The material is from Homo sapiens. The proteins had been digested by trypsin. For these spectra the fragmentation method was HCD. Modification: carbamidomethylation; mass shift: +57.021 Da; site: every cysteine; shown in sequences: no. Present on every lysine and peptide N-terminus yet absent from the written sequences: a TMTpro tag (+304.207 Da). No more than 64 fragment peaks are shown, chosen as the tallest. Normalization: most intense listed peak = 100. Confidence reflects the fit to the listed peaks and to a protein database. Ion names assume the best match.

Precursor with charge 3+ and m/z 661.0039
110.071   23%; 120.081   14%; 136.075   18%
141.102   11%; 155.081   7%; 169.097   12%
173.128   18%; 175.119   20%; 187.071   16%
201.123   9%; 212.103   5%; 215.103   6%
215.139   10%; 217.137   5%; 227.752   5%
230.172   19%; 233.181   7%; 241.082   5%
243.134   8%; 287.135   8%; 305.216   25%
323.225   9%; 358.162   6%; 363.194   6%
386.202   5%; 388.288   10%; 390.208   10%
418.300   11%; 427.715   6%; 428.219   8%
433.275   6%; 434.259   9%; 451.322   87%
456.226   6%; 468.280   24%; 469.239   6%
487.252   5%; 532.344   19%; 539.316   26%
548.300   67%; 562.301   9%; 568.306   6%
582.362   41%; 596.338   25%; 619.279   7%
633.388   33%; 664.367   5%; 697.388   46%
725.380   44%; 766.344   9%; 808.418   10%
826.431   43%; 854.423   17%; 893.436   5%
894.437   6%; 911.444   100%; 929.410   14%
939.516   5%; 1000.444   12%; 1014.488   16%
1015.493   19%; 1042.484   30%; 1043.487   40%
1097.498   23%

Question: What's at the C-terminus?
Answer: K, that is, lysine.

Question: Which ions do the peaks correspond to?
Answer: y1 at 451.322, y2 at 582.362, y3 at 697.388, y4 at 826.431, y5 at 939.516, b1 at 468.280, b2 at 539.316, b3 at 596.338, b4 at 725.380, b5 at 854.423, b6 at 911.444, b7 at 1042.484, y4-H2O at 808.418, b6-H2O at 893.436, a7 at 1014.488, internal GE at 187.071, internal IE-CO at 215.139, internal IE at 243.134, internal IED at 358.162, imm Y at 136.075, intact tag at 305.216, a7 M+1 at 1015.493

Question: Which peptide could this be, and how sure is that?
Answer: YAGEEGMIEDMK
Est. probability: 0.99
Other candidates: nothing close

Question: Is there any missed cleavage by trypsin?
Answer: There are none.

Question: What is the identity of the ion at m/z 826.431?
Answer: m/z 826.431 is assigned as y4, that is, the last 4 residues (EDMK), charge 1+.

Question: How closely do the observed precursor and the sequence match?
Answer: The deviation from the calculated m/z of 661.0016 is +3.5 ppm.